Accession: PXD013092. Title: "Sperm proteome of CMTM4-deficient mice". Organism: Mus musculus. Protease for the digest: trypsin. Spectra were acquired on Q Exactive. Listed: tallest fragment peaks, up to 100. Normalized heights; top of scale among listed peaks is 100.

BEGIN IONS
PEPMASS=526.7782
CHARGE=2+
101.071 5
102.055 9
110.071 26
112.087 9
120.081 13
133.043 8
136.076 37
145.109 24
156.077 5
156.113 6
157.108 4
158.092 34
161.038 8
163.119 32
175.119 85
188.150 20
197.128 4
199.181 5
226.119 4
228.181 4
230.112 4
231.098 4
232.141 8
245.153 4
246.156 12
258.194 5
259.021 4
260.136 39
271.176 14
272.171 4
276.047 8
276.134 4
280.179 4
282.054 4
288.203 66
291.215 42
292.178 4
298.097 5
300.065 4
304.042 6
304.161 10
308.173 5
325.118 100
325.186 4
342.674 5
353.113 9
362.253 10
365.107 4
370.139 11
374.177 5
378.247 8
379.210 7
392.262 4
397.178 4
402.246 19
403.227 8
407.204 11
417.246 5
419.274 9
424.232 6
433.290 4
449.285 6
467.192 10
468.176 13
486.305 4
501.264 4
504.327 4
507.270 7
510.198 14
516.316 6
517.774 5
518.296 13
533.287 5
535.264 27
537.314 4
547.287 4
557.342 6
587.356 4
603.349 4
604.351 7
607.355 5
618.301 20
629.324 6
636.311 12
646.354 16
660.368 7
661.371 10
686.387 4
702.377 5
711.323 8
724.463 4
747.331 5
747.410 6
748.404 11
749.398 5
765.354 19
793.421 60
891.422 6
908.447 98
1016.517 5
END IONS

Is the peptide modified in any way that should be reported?
Yes. Present: an iTRAQ 4-plex tag on the N-terminus.

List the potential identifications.
#1 [iTRAQ4plex]-DFQTELR (confidence 0.99)

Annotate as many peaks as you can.
175.119 -> y1 | 288.203 -> y2 | 417.246 -> y3 | 518.296 -> y4 | 646.354 -> y5 | 793.421 -> y6 | 260.136 -> b1 | 407.204 -> b2 | 535.264 -> b3 | 636.311 -> b4 | 765.354 -> b5 | 157.108 -> y1-H2O | 158.092 -> y1-NH3 | 271.176 -> y2-NH3 | 501.264 -> y4-NH3 | 629.324 -> y5-NH3 | 618.301 -> b4-H2O | 232.141 -> a1 | 379.210 -> a2 | 507.270 -> a3 | 517.774 -> prec-H2O 2+ | 101.071 -> Q immonium | 102.055 -> E immonium | 112.087 -> R-NH3 immonium | 120.081 -> F immonium | 145.109 -> cleaved tag